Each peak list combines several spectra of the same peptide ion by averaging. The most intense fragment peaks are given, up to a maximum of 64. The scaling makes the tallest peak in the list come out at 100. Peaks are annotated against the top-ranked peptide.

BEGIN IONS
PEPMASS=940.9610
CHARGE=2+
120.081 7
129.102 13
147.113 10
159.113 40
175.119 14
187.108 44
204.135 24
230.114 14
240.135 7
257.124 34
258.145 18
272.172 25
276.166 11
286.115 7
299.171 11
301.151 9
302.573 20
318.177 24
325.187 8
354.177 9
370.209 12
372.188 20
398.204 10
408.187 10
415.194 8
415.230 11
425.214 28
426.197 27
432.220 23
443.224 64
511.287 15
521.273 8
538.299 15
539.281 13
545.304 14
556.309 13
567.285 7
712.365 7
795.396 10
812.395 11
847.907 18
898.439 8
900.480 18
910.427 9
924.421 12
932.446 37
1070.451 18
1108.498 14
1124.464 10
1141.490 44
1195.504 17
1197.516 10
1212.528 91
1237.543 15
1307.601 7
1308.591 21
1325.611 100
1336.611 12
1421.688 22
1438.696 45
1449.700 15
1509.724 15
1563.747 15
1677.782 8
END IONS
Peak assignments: y1+ (147.113), y2+ (204.135), y3+ (318.177), y4+ (432.220), y5+ (545.304), y8+ (910.427), y9+ (1070.451), y10+ (1141.490), y11+ (1212.528), y12+ (1325.611), y13+ (1438.696), y14+ (1509.724), y15++ (812.395), y16++ (847.907), b2+ (187.108), b3+ (258.145), b4+ (372.188), b5+ (443.224), b6+ (556.309), b11+ (1108.498), b12+ (1237.543), b13+ (1336.611), b14+ (1449.700), b15+ (1563.747), b16+ (1677.782), y1-H2O+ (129.102), y3-NH3+ (301.151), y4-NH3+ (415.194), y10-NH3+ (1124.464), y11-NH3+ (1195.504), y12-H2O+ (1307.601), y12-NH3+ (1308.591), y13-NH3+ (1421.688), b3-H2O+ (240.135), b4-H2O+ (354.177), b5-H2O+ (425.214), b5-NH3+ (426.197), b6-H2O+ (538.299), b6-NH3+ (539.281), a2+ (159.113), a5+ (415.230), prec-NH3++ (932.446), int(ANA) (257.124), int(NNG) (286.115), int(NAI) (299.171), int(ANAI) (370.209)
Candidate: SVANAIIAAC(cam)DEVLNNGK and a sodium ion in place of a proton (+21.982 Da), position not fixed by the fragments
ID confidence: very strong
Species: Escherichia coli

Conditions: The sample derives from Escherichia coli. Fragmented by HCD.